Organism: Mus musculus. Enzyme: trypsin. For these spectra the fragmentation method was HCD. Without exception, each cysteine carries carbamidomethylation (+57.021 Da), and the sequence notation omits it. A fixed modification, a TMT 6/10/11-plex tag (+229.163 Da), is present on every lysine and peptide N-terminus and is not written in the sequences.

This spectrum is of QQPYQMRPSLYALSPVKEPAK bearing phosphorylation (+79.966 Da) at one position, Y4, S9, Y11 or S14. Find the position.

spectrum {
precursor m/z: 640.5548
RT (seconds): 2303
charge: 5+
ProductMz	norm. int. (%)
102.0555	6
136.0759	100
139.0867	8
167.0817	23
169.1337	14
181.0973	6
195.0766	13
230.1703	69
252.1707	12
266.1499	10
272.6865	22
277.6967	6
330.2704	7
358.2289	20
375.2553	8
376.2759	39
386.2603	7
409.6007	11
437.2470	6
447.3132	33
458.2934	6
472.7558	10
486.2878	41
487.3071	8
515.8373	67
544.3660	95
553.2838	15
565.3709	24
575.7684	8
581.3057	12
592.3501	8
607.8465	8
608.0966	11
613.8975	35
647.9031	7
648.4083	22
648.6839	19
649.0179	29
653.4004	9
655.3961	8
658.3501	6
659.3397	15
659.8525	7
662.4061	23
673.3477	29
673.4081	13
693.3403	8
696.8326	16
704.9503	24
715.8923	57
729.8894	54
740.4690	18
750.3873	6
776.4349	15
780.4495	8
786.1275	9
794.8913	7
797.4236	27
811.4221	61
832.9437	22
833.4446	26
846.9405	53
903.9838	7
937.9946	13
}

QQPYQMRPSLYALS[Phospho]PVKEPAK, modified at S14. Putting the modification on S14 matches b11²⁺ at 811.4221 and b12²⁺ at 846.9405; putting it on Y11 does not. S14, not S9, is consistent with b10²⁺ at 729.8894, b11²⁺ at 811.4221 and b12²⁺ at 846.9405. Putting the modification on S14 matches b10²⁺ at 729.8894, b11²⁺ at 811.4221 and b12²⁺ at 846.9405; putting it on Y4 does not.

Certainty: 0.99
Marked peaks: y1 = 376.2759, y2 = 447.3132, y3 = 544.3660, y3²⁺ = 272.6865, y4 = 673.4081, y5²⁺ = 515.8373, y6²⁺ = 565.3709, y7²⁺ = 613.8975, y7³⁺ = 409.6007, b1 = 358.2289, b2 = 486.2878, b7²⁺ = 581.3057, b9²⁺ = 673.3477, b10²⁺ = 729.8894, b11²⁺ = 811.4221, b12²⁺ = 846.9405, y4-H2O = 655.3961, y8-H3PO4²⁺ = 648.4083, y9-H3PO4²⁺ = 704.9503, y10-H3PO4²⁺ = 740.4690, y10-H2O²⁺ = 780.4495, b14-H3PO4²⁺ = 937.9946, a2 = 458.2934, KE internal = 487.3071, imm E = 102.0555, imm Y = 136.0759, cleaved tag = 230.1703